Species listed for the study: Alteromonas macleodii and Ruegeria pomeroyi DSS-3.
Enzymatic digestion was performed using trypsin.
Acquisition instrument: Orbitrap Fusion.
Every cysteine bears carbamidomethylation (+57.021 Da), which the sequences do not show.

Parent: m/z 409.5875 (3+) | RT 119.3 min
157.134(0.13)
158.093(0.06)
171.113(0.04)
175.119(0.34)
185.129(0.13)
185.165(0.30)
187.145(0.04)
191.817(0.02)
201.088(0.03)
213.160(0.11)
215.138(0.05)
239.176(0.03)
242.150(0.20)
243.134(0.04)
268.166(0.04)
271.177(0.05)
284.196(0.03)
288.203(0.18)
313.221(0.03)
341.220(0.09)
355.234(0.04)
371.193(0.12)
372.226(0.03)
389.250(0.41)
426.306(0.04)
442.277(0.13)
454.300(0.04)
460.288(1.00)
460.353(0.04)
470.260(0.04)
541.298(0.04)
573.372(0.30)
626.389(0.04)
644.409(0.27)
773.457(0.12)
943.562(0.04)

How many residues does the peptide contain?
12 residues in total.

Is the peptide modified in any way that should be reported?
Nope.

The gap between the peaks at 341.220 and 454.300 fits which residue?
The observed gap, 113.080, agrees with the residue mass of leucine or isoleucine (L/I), 113.084.

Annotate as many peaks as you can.
157.13: LA-CO internal, 158.09: y1-NH3+, 171.11: GL internal, 175.12: y1+, 185.13: LA internal, 185.17: a2+, 187.15: TL-CO internal, 201.09: EA internal, 213.16: b2+, 215.14: TL internal, 242.15: LAG internal, 243.13: LE internal, 271.18: y2-NH3+, 284.20: b3+, 288.20: y2+, 313.22: a4+, 341.22: b4+, 355.23: LAGL internal, 371.19: AGLE internal, 372.23: y3-NH3+, 389.25: y3+, 426.31: a5+, 442.28: y4-H2O+, 454.30: b5+, 460.29: y4+, 573.37: y5+, 644.41: y6+, 773.46: y7+, 943.56: y9+

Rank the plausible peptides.
VLAGLEALATLR
Confidence: near certain

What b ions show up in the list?
b2, b3, b4 and b5.

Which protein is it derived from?
OmpA domain protein (SPO3631, Q5LMD3, Ruegeria pomeroyi), residues 411 to 422.